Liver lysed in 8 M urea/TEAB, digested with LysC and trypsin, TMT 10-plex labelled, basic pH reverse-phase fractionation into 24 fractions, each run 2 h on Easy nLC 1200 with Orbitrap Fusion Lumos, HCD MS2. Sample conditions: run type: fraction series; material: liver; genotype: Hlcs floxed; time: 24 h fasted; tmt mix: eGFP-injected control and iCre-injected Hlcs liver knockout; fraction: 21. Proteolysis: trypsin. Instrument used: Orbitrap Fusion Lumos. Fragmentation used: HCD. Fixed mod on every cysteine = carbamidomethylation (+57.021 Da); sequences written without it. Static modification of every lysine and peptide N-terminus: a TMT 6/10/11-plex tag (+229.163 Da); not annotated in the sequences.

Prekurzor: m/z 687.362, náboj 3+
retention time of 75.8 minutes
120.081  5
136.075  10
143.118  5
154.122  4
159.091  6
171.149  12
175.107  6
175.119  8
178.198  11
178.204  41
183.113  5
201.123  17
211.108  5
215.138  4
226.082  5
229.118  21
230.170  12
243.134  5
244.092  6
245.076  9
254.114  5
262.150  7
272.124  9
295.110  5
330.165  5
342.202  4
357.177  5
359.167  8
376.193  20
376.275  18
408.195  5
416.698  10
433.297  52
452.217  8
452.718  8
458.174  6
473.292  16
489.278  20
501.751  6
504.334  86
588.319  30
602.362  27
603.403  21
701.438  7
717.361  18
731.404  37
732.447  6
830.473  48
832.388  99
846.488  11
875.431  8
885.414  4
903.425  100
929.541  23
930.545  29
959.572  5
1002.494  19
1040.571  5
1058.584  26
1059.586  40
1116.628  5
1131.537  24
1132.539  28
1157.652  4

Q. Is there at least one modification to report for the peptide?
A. Nope.

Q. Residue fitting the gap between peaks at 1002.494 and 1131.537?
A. With a residue mass of 129.043, glutamate (E) matches the gap of 129.043.

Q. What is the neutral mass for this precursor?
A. Result 2059.064 Da; calc: (m/z − 1.00728) × 3.

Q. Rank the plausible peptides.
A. GSVDEDAVEVVELLNSR (firm)

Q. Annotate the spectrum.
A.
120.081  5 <none>
136.075  10 <none>
143.118  5 <none>
154.122  4 <none>
159.091  6 <none>
171.149  12 <none>
175.107  6 <none>
175.119  8 <y1>
178.198  11 <none>
178.204  41 <none>
183.113  5 <none>
201.123  17 <int(VE-CO)>
211.108  5 <int(VE-H2O)>
215.138  4 <int(EL-CO)>
226.082  5 <none>
229.118  21 <int(VE)>
230.170  12 <tag ion>
243.134  5 <int(EL)>
244.092  6 <none>
245.076  9 <int(DE)>
254.114  5 <none>
262.150  7 <y2>
272.124  9 <none>
295.110  5 <none>
330.165  5 <none>
342.202  4 <int(VEL)>
357.177  5 <none>
359.167  8 <y3-NH3>
376.193  20 <y3>
376.275  18 <none>
408.195  5 <none>
416.698  10 <none>
433.297  52 <none>
452.217  8 <none>
452.718  8 <none>
458.174  6 <none>
473.292  16 <b3>
489.278  20 <y4>
501.751  6 <none>
504.334  86 <none>
588.319  30 <b4>
602.362  27 <y5>
603.403  21 <none>
701.438  7 <none>
717.361  18 <b5>
731.404  37 <y6>
732.447  6 <none>
830.473  48 <y7>
832.388  99 <b6>
846.488  11 <none>
875.431  8 <a7>
885.414  4 <b7-H2O>
903.425  100 <b7>
929.541  23 <y8>
930.545  29 <none>
959.572  5 <none>
1002.494  19 <b8>
1040.571  5 <y9-H2O>
1058.584  26 <y9>
1059.586  40 <none>
1116.628  5 <none>
1131.537  24 <b9>
1132.539  28 <b9 13C>
1157.652  4 <y10>

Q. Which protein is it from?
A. tRNA wybutosine-synthesizing protein 3 homolog (Tyw3, Q8BSA9), residues 24 to 40.

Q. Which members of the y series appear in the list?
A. y1, y2, y3, y4, y5, y6, y7, y8, y9 and y10.